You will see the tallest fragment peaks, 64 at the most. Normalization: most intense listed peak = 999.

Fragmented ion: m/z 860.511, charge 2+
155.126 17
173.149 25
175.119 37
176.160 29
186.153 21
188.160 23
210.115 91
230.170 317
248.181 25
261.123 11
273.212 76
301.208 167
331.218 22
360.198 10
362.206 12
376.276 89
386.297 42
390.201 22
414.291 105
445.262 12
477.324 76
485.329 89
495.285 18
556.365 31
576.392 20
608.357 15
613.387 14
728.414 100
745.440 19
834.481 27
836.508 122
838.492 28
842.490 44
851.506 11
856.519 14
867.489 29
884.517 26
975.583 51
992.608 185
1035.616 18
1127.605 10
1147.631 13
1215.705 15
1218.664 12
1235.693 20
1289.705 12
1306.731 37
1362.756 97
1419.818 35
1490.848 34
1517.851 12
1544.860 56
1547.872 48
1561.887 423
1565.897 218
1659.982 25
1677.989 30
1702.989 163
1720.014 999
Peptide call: (tmt)-AIAAGDRPYVTK(tmt)
Estimated confidence: 0.99
Modified residues: a TMT 6/10/11-plex tag on the N-terminus and a TMT 6/10/11-plex tag on K12
Calculated monoisotopic mass: 1719.0085 Da
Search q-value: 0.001
Order not fixed by the main ion series: P8-Y9
Fragment ions: y1 376.276; y2 477.324; y3 576.392; y5 836.508; y6 992.608; y9 1235.693; y10 1306.731; y11 1419.818; b1 301.208; b2 414.291; b3 485.329; b4 556.365; b5 613.387; b6 728.414; b7 884.517; y6-NH3 975.583; y8-NH3 1147.631; y9-NH3 1218.664; y10-NH3 1289.705; b7-NH3 867.489; b9-NH3 1127.605; a1 273.212; a2 386.297; a7 856.519; parent-H2O²⁺ 851.506; parent 1720.014; tag ion 230.170

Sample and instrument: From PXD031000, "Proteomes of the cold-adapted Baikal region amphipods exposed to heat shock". Sample conditions: organism: Eulimnogammarus verrucosus; material: whole body; mixed conditions: heat shock (24.6 °C, 24 h), control 6 °C before and after exposition, pooled reference. Protease used: trypsin. Mass spectrometer used: Q Exactive. The peak lists were processed by MaxQuant, which moves fragments of known charge to their 1+ m/z.